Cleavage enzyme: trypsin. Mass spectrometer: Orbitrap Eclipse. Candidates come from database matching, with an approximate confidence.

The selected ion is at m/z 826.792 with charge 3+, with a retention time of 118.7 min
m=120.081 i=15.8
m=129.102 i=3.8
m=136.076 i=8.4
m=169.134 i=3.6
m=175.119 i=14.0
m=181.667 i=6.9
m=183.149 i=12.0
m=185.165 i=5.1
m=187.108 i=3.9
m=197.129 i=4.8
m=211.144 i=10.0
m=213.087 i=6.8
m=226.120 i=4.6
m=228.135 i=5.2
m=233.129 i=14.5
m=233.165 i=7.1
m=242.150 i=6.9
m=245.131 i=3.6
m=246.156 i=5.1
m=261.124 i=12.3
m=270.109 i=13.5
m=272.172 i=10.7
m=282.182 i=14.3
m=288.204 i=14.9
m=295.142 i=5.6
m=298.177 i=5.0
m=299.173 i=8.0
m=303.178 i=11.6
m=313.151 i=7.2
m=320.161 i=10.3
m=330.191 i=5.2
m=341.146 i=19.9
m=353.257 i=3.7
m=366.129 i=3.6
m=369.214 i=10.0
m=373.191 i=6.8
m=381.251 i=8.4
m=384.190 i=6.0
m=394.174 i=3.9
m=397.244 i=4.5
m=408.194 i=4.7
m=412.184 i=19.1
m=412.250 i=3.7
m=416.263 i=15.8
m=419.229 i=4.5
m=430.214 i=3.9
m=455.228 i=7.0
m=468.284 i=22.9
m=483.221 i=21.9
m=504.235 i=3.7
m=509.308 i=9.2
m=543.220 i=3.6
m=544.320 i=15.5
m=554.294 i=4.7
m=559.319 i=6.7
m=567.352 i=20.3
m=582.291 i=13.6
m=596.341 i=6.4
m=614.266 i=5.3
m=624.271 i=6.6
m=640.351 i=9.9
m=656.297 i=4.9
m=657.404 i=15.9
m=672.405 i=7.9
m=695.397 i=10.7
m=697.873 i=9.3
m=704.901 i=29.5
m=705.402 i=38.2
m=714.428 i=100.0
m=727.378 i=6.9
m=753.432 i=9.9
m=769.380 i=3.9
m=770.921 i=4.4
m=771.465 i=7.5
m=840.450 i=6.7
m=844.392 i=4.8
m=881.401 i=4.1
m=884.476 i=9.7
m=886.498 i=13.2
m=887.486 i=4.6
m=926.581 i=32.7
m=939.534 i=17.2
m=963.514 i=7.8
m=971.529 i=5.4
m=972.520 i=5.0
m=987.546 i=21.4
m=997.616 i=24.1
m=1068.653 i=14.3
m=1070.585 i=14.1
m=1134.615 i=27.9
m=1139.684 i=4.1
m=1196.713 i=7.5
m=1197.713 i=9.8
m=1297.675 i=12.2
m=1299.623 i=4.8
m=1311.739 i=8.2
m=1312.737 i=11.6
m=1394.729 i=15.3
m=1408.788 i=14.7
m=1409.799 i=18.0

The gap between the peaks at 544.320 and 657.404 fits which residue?
Observed 113.084, residue mass 113.084, matched to leucine or isoleucine (L/I).

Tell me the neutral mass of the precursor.
In daltons, 2477.354, from (m/z − 1.00728) × 3.

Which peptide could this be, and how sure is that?
  VSPLAVQMIMPN[Deamidated]GAAAVIGLQLGAR | high, 98%

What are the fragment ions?
y1 175.12
b2 187.11
int. AAV 242.15
y2 246.16
int. PN[Deamidated]G 270.11
int. PLA 282.18
int. SPL 298.18
int. AVQ 299.17
y3 303.18
int. PN[Deamidated]GA 341.15
int. SPLA 369.21
int. QMI 373.19
int. PLAV 381.25
b4 397.24
int. PN[Deamidated]GAA 412.18
y4 416.26
int. AVQM 430.21
b5 468.28
int. PN[Deamidated]GAAA 483.22
int. QMIM 504.24
int. PLAVQ 509.31
y5 544.32
b6 567.35
int. PLAVQM 640.35
y6 657.40
y15^2+ 704.90
y15^2+ iso1 705.40
y7 714.43
y9 926.58
b9 939.53
y10 997.62
y11 1068.65
b10 1070.59
y12 1139.68
y13 1196.71
y13 iso1 1197.71
y14 1311.74
y14 iso1 1312.74
y15 1408.79
y15 iso1 1409.80

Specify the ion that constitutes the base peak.
It is y7 at m/z 714.428: the last 7 residues (GLQLGAR), charge 1+.

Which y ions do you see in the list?
y1, y2, y3, y4, y5, y6, y7, y9, y10, y11, y12, y13, y14 and y15.

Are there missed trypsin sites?
It has none.

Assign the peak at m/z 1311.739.
The peak at m/z 1311.739 is y14: the last 14 residues (NGAAAVIGLQLGAR), charge 1+.